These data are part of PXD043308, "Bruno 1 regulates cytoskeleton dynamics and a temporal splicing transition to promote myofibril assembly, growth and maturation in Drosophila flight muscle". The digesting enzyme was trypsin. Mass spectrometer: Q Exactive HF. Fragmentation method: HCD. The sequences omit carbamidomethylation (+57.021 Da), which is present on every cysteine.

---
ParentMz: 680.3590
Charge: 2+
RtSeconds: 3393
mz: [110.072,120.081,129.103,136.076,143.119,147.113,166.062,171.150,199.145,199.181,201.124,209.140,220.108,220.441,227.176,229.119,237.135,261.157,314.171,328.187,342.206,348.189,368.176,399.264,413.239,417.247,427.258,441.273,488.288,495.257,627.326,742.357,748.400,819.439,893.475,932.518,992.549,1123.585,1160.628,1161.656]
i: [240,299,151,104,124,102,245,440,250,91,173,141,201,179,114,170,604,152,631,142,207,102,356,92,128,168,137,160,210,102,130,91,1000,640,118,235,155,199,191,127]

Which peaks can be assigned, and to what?
147.113  y1 +K
261.157  y2 +N
348.189  y3 +S
495.257  y4 +F
893.475  y8
992.549  y9 +V
1123.585  y10 +M
237.135  b2 +VH
368.176  b3 +M
129.103  y1-H2O
209.140  a2
342.206  int. IDI
110.072  H immonium
120.081  F immonium

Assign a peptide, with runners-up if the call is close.
VHMVGIDIFSNK
Conf.: confident, 99%

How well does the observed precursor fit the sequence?
The calculated m/z equals 680.3581; accordingly, the error equals +1.3 ppm.